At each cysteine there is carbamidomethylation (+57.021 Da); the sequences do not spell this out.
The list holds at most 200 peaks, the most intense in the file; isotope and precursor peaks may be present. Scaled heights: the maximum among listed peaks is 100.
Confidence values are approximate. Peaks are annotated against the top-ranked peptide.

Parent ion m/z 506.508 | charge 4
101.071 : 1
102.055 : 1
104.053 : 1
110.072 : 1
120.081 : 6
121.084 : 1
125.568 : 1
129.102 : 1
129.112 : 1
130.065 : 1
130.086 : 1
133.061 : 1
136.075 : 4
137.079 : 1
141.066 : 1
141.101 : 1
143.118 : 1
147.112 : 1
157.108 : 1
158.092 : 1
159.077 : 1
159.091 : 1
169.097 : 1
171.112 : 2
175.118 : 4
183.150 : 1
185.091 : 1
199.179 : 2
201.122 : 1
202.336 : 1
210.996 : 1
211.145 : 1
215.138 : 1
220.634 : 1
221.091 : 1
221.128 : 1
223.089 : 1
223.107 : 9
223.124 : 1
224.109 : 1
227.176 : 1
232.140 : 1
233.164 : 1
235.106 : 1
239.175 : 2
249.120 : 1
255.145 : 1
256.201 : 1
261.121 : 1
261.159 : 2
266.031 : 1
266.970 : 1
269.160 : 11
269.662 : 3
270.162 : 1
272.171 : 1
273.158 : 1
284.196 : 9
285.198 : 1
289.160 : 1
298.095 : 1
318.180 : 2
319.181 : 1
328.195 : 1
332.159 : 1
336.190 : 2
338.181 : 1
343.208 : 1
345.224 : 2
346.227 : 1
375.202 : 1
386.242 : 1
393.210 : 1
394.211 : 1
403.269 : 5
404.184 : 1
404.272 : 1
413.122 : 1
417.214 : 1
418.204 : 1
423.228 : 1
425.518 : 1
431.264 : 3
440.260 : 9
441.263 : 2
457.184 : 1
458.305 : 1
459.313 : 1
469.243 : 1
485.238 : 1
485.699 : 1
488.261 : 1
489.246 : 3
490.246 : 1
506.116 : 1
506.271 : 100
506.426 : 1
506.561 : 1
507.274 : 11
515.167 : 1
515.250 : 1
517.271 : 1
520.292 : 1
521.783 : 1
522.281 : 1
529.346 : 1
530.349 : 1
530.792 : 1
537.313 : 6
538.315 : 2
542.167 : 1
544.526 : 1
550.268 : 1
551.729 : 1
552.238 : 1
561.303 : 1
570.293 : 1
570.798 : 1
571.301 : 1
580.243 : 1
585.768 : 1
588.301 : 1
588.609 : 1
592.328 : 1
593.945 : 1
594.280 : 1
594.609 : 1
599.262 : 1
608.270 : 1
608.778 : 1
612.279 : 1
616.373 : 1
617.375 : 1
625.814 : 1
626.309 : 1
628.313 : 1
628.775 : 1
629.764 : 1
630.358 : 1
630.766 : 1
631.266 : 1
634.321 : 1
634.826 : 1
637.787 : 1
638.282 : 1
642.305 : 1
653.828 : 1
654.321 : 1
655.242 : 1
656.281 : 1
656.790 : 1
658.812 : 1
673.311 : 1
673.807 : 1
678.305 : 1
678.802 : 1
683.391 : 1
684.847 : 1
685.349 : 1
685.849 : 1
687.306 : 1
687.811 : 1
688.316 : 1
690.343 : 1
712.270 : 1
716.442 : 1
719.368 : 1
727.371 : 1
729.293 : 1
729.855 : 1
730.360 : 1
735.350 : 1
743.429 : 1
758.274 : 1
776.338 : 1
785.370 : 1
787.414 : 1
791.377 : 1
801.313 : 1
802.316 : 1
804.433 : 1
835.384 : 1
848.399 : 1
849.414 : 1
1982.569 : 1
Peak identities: y1+ = 175.118 | y2+ = 272.171 | y3+ = 343.208 | y4+ = 440.260 | y4++ = 220.634 | y5+ = 537.313 | y5++ = 269.160 | y11++ = 592.328 | b3+ = 413.122 | b4+ = 542.167 | b5+ = 655.242 | b6+ = 712.270 | b9++ = 551.729 | b10++ = 608.270 | b12++ = 687.306 | y1-H2O+ = 157.108 | y1-NH3+ = 158.092 | y2-NH3+ = 255.145 | b12-H2O++ = 678.305 | imm. E = 102.055 | imm. H = 110.072 | imm. F = 120.081 | imm. R = 129.112 | imm. F isotope = 121.084 | y5++ isotope = 269.662 | y5++ 2nd isotope = 270.162 | y4+ isotope = 441.263 | y5+ isotope = 538.315 | b12-H2O++ isotope = 678.802 | b12++ isotope = 687.811 | b12++ 2nd isotope = 688.316
Candidate: DCHELGKFDLTGIPPAPR, secure, 99%
Formula: C89H139N25O27S; Monoisotopic mass: 2021.9993 Da; Bond coverage: 13 of 17; Protein's organism: Marchantia polymorpha

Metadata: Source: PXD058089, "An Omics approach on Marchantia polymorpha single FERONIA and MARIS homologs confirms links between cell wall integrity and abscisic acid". organism=Marchantia polymorpha. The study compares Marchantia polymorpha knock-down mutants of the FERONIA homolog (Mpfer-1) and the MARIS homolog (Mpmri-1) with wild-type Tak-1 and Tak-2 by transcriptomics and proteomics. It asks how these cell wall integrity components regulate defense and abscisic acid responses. Sample details: run type: fraction series; material: thallus with rhizoids; pooled conditions: Tak-1, Tak-2, Mpfer-1, Mpmri-1; extract: strong cation exchange fractionation; fraction: SCX fraction 8. The protease here was trypsin. Acquisition details: instrument Q Exactive Plus, fragmentation HCD.